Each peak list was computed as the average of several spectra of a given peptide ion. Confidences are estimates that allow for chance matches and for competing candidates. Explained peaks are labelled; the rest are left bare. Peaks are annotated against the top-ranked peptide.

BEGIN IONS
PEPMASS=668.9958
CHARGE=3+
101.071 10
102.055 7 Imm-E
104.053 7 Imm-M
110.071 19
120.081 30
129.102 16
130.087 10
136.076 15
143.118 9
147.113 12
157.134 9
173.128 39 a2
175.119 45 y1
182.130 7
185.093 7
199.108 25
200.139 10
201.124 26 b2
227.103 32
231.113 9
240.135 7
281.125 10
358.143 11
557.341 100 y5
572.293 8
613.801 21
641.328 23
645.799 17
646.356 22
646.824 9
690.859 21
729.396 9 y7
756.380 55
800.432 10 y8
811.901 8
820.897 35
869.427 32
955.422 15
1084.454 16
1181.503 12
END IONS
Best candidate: LSPEM[Oxidation]VSAC[Carbamidomethyl]TLAGDPITAR
Conf.: 0.85
PTMs: oxidation on M5 and carbamidomethylation on C9 | Elemental formula: C83H141N23O30S2 | Calculated mass: 2003.9656 Da | Cleavages seen: 5 of 18

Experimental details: Sample from Escherichia coli. Fragmentation was carried out by HCD.